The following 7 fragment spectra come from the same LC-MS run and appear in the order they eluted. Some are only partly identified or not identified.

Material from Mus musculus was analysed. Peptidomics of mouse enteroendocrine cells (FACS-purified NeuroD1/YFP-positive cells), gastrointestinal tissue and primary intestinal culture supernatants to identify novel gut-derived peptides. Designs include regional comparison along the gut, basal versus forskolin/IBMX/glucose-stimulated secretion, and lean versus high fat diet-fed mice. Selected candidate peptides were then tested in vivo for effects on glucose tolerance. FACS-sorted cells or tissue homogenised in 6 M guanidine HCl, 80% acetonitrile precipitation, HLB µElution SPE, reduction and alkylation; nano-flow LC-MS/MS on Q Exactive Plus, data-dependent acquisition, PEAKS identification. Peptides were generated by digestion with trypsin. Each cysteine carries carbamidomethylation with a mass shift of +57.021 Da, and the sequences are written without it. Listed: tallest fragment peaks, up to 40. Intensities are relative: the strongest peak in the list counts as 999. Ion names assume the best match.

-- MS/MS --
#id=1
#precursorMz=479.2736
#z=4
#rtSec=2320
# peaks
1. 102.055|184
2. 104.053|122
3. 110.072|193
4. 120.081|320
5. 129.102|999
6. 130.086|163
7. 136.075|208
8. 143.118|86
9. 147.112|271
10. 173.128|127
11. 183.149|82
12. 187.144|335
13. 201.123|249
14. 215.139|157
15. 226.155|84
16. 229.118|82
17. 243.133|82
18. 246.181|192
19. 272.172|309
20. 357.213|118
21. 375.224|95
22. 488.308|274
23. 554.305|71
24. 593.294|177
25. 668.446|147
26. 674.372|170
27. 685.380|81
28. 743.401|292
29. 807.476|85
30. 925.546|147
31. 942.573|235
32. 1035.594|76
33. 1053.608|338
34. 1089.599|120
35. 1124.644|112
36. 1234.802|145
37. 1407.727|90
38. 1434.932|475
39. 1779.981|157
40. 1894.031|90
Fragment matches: 147.112: y1 +K | 593.294: y5 | 554.305: y10 2+ | 226.155: b2 +KP | 807.476: b8 | 129.102: y1-H2O | 130.086: y1-NH3 | 1089.599: y10-H2O | 102.055: immonium E | 104.053: immonium M
ID: KPVQSGPLKISSVSEVMK 0.60

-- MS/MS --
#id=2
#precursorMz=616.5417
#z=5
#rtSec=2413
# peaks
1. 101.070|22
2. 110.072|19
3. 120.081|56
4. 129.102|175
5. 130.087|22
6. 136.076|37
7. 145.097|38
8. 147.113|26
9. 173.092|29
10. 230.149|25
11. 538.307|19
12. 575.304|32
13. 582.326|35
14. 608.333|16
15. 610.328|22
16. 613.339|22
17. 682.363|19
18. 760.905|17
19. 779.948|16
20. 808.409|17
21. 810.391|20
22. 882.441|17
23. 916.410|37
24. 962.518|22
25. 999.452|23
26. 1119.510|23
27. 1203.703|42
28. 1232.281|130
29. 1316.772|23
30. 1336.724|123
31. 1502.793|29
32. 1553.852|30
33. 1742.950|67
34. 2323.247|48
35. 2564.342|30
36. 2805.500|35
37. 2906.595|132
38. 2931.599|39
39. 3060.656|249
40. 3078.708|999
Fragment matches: 147.113: y1 +K | 575.304: y5 | 962.518: y9 | 538.307: y10 2+ +I | 1203.703: y11 +K | 1316.772: y12 +I | 779.948: y14 2+ +NQ | 1742.950: y16 +PS | 2323.247: y21 | 2564.342: y23 +QI | 2805.500: y25 +KI | 2906.595: y26 +T | 173.092: b2 +TA | 1336.724: b12 | 760.905: b14 2+ +PS | 129.102: y1-H2O | 130.087: y1-NH3 | 1502.793: b14-H2O | 145.097: a2 | 101.070: immonium Q
ID: TATKIQIPRPDDPSNQIKITGTKEGIEK 0.90
Monoisotopic mass: 3077.6721 Da
Species: Mus musculus

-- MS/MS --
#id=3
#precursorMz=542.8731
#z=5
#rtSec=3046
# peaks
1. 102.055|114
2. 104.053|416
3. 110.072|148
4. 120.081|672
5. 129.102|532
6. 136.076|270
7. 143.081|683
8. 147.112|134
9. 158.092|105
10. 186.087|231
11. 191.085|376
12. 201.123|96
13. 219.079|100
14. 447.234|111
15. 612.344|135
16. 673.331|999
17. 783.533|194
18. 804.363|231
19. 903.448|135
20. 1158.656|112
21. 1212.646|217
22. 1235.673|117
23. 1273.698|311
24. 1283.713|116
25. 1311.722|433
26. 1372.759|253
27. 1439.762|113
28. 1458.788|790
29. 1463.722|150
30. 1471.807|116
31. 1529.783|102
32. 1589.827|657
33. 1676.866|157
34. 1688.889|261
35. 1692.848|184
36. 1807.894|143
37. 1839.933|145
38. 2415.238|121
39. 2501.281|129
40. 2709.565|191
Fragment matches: 147.112: y1 +K | 447.234: y3 +HY | 673.331: y5 +PE | 804.363: y6 +M | 903.448: y7 +V | 219.079: b2 +SM | 1529.783: b13 | 1676.866: b14 +F | 1807.894: b15 +M | 129.102: y1-H2O | 191.085: a2 | 102.055: immonium E | 104.053: immonium M | 110.072: immonium H | 120.081: immonium F | 136.076: immonium Y
ID: SMPFQKGKHFELVFMVMPEHYK 0.90
Monoisotopic mass: 2709.3270 Da

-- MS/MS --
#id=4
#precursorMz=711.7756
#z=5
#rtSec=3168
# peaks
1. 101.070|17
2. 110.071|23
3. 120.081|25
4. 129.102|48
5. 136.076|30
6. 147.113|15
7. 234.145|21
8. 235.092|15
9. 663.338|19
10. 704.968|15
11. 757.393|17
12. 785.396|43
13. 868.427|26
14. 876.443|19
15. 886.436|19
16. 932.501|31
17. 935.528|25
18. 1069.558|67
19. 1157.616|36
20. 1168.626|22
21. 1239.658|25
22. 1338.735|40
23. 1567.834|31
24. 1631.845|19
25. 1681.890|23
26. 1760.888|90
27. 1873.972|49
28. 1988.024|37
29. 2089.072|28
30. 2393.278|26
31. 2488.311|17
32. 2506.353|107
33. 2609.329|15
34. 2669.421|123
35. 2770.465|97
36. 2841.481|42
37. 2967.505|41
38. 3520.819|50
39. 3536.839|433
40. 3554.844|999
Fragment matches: 147.113: y1 +K | 234.145: y2 +S | 932.501: y8 | 1069.558: y9 +H | 1168.626: y10 +V | 1239.658: y11 +A | 1338.735: y12 +V | 1567.834: y14 +TQ | 1681.890: y15 +N | 2393.278: y21 | 2506.353: y22 +L | 2669.421: y23 +Y | 2770.465: y24 +T | 2841.481: y25 +A | 785.396: b7 | 886.436: b8 +T | 1631.845: b14 | 1760.888: b15 +E | 1873.972: b16 +L | 1988.024: b17 +N | 663.338: b17 3+ | 2089.072: b18 +T | 2967.505: b26 | 129.102: y1-H2O | 2488.311: y22-H2O | 868.427: b8-H2O | 757.393: a7 | 3554.844: precursor | 101.070: immonium Q | 110.071: immonium H | 136.076: immonium Y
ID: NRKDAEATYLARIEELNTQVAVHSEQIQISK 0.98
Monoisotopic mass: 3553.8489 Da
Species: Mus musculus

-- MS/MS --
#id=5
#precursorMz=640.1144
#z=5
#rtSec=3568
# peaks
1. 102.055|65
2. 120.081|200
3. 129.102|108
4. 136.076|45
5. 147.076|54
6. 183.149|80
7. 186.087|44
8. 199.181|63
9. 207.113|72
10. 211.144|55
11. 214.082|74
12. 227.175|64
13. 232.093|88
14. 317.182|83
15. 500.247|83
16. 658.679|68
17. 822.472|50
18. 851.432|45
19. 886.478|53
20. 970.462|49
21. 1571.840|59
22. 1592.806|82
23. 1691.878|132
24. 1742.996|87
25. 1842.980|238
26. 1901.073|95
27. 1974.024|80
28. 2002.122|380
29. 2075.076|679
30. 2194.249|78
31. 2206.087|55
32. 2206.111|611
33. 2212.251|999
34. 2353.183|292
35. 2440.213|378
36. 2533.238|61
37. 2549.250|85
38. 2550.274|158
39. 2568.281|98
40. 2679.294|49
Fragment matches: 886.478: y18 2+ | 1842.980: y19 +A | 1974.024: y20 +M | 658.679: y20 3+ | 2075.076: y21 +T | 2206.111: y22 +M | 2353.183: y23 +F | 2440.213: y24 +S | 2568.281: y25 +Q | 186.087: b2 +NA | 500.247: b5 +TNV | 129.102: y1-H2O | 2550.274: y25-H2O | 2679.294: y26-H2O | 102.055: immonium E | 120.081: immonium F
ID: NATNVEQSFMTMAAEIKKRMGPGATAGGAEK 0.90
Monoisotopic mass: 3195.5475 Da
Species: Mus musculus

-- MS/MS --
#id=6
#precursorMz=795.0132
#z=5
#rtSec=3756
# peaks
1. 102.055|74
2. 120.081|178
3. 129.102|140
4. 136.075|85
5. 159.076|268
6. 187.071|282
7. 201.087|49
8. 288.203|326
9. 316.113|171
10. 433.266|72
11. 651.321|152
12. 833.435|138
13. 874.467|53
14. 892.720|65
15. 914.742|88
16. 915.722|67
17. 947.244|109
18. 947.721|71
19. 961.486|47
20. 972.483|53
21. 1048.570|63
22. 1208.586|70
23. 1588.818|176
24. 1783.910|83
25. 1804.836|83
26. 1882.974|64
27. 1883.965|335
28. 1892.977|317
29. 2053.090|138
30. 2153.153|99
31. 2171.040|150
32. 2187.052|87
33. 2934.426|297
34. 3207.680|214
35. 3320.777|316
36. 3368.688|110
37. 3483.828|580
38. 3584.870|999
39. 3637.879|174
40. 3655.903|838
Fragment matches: 288.203: y2 +LR | 833.435: y7 | 1048.570: y9 +SK | 1883.965: y16 | 2153.153: y19 +VAV | 3207.680: y28 | 3320.777: y29 +L | 3483.828: y30 +Y | 3584.870: y31 +T | 3655.903: y32 +A | 1892.977: y33 2+ +E | 187.071: b2 +DA | 316.113: b3 +E | 3368.688: b30 | 3637.879: y32-H2O | 159.076: a2 | 201.087: AE internal | 102.055: immonium E | 136.075: immonium Y
ID: DAEATYLARIEELNTQVAVHSEQIQISKTEVTDLR 0.90
Monoisotopic mass: 3970.0284 Da
Species: Mus musculus

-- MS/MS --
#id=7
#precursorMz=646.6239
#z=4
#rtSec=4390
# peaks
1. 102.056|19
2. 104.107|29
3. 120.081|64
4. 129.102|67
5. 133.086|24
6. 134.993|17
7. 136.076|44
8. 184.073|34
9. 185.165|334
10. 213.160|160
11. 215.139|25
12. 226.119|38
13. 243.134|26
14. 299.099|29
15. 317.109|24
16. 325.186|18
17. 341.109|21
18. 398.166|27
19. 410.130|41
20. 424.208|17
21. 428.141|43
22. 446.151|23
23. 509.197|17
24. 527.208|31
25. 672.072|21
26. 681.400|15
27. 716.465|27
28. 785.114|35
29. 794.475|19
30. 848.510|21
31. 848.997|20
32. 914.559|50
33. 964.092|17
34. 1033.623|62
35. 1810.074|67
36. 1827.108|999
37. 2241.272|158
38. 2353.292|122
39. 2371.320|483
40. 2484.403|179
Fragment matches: 716.465: y6 | 1827.108: y16 | 2371.320: y21 | 2484.403: y22 +L | 213.160: b2 +VL | 1810.074: y16-NH3 | 2353.292: y21-H2O | 185.165: a2 | 215.139: TL internal | 226.119: PQ internal | 243.134: LE internal | 299.099: DNS-H2O internal | 317.109: DNS internal | 325.186: VPQ internal | 446.151: EDNS internal | 102.056: immonium E | 120.081: immonium F
ID: VLEDNSVPQVKDIIFAVKKTLNI 0.60